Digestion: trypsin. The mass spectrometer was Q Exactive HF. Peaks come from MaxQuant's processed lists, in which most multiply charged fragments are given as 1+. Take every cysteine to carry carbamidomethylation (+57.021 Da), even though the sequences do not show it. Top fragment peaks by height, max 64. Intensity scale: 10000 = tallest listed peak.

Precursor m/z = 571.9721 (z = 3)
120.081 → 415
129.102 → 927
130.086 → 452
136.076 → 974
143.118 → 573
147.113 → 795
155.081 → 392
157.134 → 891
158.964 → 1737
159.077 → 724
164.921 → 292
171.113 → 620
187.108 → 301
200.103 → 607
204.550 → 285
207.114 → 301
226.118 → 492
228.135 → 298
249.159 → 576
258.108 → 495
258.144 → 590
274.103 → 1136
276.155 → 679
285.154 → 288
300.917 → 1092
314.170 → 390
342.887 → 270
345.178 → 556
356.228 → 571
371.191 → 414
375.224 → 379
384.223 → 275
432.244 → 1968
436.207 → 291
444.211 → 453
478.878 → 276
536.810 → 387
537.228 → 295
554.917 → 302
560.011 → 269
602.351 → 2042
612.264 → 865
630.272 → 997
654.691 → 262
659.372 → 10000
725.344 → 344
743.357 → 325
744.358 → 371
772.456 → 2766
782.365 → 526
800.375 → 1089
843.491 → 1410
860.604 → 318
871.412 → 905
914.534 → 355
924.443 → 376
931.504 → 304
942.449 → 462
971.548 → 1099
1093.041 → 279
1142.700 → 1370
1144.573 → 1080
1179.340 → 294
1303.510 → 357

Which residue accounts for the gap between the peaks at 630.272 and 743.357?
A residue mass of 113.084, that of leucine or isoleucine (L/I), matches the observed gap of 113.085.

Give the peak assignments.
y1 147.113
y2 276.155
y3 375.224
y4 432.244
y6 602.351
y7 659.372
y8 772.456
y9 843.491
y10 914.534
y11 971.548
b2 159.077
b3 274.103
b5 444.211
b7 630.272
b8 743.357
b9 800.375
b10 871.412
b11 942.449
y1-H2O 129.102
y1-NH3 130.086
y2-H2O 258.144
b7-H2O 612.264
b8-H2O 725.344
b9-H2O 782.365
b11-H2O 924.443
int(VA-CO) 143.118
int(VA) 171.113
int(GAA) 200.103
int(GIG) 228.135
int(AEG) 258.108
int(GGIG) 285.154
int(AEGI) 371.191

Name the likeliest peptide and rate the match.
TGDVAEGIGAAIGGIGVEK
Probability correct: 99%